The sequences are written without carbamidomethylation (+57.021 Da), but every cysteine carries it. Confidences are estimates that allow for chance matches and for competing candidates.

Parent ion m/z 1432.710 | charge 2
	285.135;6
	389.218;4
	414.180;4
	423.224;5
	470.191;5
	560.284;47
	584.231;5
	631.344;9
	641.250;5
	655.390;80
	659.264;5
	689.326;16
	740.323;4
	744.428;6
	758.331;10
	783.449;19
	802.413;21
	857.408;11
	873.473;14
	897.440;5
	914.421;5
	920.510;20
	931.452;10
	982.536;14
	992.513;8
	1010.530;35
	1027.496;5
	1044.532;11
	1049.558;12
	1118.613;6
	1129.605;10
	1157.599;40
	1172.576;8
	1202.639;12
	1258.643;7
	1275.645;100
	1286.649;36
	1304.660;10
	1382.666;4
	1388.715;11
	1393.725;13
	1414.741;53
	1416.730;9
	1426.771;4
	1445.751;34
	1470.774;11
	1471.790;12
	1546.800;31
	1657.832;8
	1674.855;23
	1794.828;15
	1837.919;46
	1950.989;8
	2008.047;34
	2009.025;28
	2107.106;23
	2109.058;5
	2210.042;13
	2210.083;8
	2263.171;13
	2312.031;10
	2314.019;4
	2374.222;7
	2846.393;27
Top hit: TGEADQGVVGLYQTGLPEEHQPGLNVR - very strong
Monoisotopic mass: 2863.4100 Da
Bond coverage: 15 of 26
Taxon: Streptomyces rimosus
Measured neutral mass: 2863.405 Da
Order taken from the database: T1-Q6, P17-E18, P22-R27
Peak annotations: 584.231 = b6-18; 641.250 = b7-18; 655.390 = y6; 659.264 = b7; 740.323 = b8-18; 758.331 = b8; 783.449 = y7; 857.408 = b9; 914.421 = b10; 920.510 = y8; 1027.496 = b11; 1049.558 = y9; 1275.645 = y11; 1388.715 = y12; 1445.751 = y13; 1546.800 = y14; 1657.832 = y15-17; 1674.855 = y15; 1837.919 = y16; 1950.989 = y17; 2008.047 = y18; 2107.106 = y19; 2210.042 = b21; 2263.171 = y21; 2374.222 = y22-17

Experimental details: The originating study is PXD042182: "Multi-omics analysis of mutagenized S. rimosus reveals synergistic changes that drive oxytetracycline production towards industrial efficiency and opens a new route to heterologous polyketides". The sample derives from Streptomyces rimosus subsp. rimosus. Experimental condition: material: cells. Proteins were cut into peptides with trypsin. The mass spectrometer was Q Exactive HF. Fragments with a clear isotope pattern were recalculated as singly charged ions.